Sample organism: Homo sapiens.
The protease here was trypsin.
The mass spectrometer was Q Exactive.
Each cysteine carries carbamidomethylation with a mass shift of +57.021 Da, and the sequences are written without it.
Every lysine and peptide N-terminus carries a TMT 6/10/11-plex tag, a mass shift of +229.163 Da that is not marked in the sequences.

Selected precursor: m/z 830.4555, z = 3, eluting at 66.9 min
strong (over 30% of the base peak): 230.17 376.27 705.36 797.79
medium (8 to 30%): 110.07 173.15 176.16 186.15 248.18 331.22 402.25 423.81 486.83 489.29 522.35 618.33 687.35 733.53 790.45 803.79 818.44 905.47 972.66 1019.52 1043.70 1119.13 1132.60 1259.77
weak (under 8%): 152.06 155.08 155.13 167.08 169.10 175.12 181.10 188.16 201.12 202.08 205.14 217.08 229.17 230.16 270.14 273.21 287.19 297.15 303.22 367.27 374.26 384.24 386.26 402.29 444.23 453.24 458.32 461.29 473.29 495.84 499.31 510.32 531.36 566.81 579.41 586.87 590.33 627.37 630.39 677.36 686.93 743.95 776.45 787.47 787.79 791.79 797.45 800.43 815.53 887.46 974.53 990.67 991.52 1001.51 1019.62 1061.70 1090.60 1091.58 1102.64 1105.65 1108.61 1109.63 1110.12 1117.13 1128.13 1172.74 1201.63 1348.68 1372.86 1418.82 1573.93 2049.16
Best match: TASESISNLSEAGS[+79.9663]IKK
Match confidence: likely, 70%
Also possible: TASESISNLS[+79.9663]EAGSIKK [long shot, 25%]
The site of the modification is ambiguous.
Protein: CAP-Gly domain-containing linker protein 1 (CLIP1, P30622)
Position in protein: 191-207
Neutral mass: 2488.345 Da
Annotation, taking the likeliest candidate:
* 230.17 = whole tag
* 797.79 = precursor-H3PO4+++
* 705.36 = b_5
* 376.27 = y_1
* 618.33 = b_4
* 1019.52 = b_8
* 905.47 = b_7
* 818.44 = b_6
* 331.22 = b_1
* 1259.77 = y_8-H3PO4
* 423.81 = y_3++
* 522.35 = y_6-H3PO4++
* 687.35 = b_5-H2O
* 733.53 = y_2
* 790.45 = a_6
* 972.66 = y_5-H3PO4
* 1132.60 = b_9
* 489.29 = b_3
* 402.25 = b_2
* 1043.70 = y_6-H3PO4
* 486.83 = y_5-H3PO4++
* 630.39 = y_8-H3PO4++
* 1172.74 = y_7-H3PO4
* 787.47 = y_11-H3PO4++
* 686.93 = y_9-H3PO4++
* 590.33 = a_4
* 303.22 = a_1
* 677.36 = a_5
* 1001.51 = b_8-H2O
* 800.43 = b_6-H2O
* 1573.93 = y_11-H3PO4
* 887.46 = b_7-H2O
* 743.95 = y_10-H3PO4++
* 586.87 = y_7-H3PO4++
* 458.32 = y_4-H3PO4++
* 367.27 = y_2++
* 991.52 = a_8
* 202.08 = internal-SN
* 374.26 = a_2
* 1372.86 = y_9-H3PO4
* 461.29 = a_3
* 217.08 = internal-SE
* 384.24 = b_2-H2O
* 201.12 = internal-SI
* 1348.68 = b_11
* 1201.63 = b_10-H2O